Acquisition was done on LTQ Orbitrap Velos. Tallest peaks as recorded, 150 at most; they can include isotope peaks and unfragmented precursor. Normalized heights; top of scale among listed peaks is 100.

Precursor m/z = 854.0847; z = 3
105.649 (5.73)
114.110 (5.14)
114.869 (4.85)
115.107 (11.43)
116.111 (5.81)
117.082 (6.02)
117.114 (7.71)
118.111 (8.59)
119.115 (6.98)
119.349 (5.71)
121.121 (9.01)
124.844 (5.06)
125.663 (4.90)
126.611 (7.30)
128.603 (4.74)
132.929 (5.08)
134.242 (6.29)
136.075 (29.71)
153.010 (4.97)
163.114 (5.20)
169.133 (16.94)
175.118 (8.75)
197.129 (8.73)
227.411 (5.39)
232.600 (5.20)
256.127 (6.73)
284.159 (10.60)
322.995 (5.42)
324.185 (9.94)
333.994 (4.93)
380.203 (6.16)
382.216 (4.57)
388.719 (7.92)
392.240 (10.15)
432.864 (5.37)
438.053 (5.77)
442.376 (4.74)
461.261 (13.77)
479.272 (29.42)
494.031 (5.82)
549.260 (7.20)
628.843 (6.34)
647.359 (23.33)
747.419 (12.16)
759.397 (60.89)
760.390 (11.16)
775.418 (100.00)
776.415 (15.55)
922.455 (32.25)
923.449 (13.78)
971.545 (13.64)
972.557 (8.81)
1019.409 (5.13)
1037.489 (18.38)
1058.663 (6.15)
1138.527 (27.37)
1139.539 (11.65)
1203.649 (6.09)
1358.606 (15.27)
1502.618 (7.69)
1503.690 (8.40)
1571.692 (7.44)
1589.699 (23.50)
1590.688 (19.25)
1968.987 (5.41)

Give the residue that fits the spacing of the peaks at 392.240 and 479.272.
The distance between the peaks is 87.032, which fits the residue mass of serine (S), 87.032.

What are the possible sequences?
[+304.2054]-SSPAQPVSGSGYTDYPLSESAR (0.99)

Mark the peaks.
114.11,reporter
115.11,reporter
116.11,reporter
117.11,reporter
118.11,reporter
119.12,reporter
121.12,reporter
136.08,imm(Y)
169.13,int PV-CO
175.12,y1
197.13,int PV
256.13,int SPA
284.16,int PVS
380.20,y7++
392.24,b1
461.26,b2-H2O
479.27,b2
549.26,y5
647.36,b4
747.42,a5
759.40,y7
760.39,y7 M+1
775.42,b5
776.42,b5 M+1
922.46,y8
923.45,y8 M+1
971.55,b7
972.56,b7 M+1
1037.49,y9
1138.53,y10
1139.54,y10 M+1
1358.61,y12
1571.69,y15-H2O
1589.70,y15
1590.69,y15 M+1

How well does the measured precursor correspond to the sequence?
m/z calculated: 854.0871. Resulting error: -2.9 ppm.

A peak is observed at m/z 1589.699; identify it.
The peak at m/z 1589.699 belongs to y15, i.e. the last 15 residues (SGSGYTDYPLSESAR), charge 1+.